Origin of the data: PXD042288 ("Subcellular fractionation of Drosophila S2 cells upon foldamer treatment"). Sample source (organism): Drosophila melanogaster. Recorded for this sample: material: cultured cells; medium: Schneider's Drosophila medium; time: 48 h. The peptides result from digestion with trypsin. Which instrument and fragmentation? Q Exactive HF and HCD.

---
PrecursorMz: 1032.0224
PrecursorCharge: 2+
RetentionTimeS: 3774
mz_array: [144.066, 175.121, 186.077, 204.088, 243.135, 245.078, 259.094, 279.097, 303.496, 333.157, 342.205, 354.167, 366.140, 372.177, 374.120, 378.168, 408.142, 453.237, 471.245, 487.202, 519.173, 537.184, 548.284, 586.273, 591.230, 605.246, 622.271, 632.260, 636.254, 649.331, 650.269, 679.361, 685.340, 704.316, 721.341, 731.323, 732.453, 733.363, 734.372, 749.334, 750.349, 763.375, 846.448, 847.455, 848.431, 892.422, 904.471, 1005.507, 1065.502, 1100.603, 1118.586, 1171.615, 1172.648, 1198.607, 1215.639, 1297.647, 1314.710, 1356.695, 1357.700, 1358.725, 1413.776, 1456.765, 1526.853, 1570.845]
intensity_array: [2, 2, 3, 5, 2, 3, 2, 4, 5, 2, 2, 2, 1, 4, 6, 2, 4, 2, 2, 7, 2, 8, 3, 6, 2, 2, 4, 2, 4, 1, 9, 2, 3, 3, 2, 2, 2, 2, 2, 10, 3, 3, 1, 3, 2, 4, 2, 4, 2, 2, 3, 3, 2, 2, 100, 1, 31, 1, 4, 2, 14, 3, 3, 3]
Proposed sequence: YDEELVVPIIENTPFER (99%)
Modified residues: none; Precursor error: +2.1 ppm; Explained intensity: 76%; Cleavages seen: 13 of 16; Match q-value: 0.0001; Protein: Probable methylthioribulose-1-phosphate dehydratase (CG11134, Q9VY93); Residues: 145-161; Protein's organism: Drosophila melanogaster; Precursor neutral mass: 2062.030 Da
Explained peaks: 1215.639 = y10, 1314.710 = y11, 1413.776 = y12, 749.334 = b6, 650.269 = b5, 537.184 = b4, 487.202 = internal-DEEL, 374.120 = internal-DEE, 372.177 = internal-EEL, 279.097 = b2, 892.422 = y7, 408.142 = b3, 1005.507 = y8, 622.271 = a5, 1171.615 = b10, 1526.853 = y13, 548.284 = y4, 763.375 = y6, 245.078 = internal-DE, 1118.586 = y9, 721.341 = a6, 519.173 = b4-18, 175.121 = y1, 1198.607 = y10-17, 471.245 = internal-EELV, 342.205 = internal-ELV, 354.167 = internal-EEL-18, 259.094 = internal-EE, 632.260 = b5-18, 731.323 = b6-18, 243.135 = internal-EL, 649.331 = y5